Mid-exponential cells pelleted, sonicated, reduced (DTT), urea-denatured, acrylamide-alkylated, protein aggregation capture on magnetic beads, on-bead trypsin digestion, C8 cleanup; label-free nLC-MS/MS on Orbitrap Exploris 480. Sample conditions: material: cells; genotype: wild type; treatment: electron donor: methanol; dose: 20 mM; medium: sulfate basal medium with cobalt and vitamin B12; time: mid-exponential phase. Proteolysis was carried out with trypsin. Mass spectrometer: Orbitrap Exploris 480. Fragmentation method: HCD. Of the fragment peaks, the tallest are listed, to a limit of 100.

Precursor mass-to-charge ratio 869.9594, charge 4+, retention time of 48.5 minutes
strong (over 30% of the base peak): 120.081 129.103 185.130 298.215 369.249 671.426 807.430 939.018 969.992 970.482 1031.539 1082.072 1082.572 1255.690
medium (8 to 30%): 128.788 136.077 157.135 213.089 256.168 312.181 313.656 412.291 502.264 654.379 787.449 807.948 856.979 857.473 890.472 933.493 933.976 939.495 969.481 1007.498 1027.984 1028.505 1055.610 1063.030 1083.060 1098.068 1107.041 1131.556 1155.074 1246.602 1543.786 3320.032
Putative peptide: VKALPDGMGFNALTGEYVNMIEAGIVDPAKVTR - 0.90
Chemical formula: C154H250N40O47S2
Theoretical neutral mass: 3475.7843 Da
Error: +6.9 ppm
Observed mass: 3475.808 Da
Peak identities: 1082.57 [y20(2+) 13C] | 1031.54 [y19(2+)] | 671.43 [y6] | 807.43 [y15(2+)] | 1082.07 [y20(2+)] | 120.08 [Imm-F] | 1255.69 [y12] | 857.47 [y16(2+) 13C] | 1055.61 [y10] | 136.08 [Imm-Y] | 856.98 [y16(2+)] | 412.29 [b4]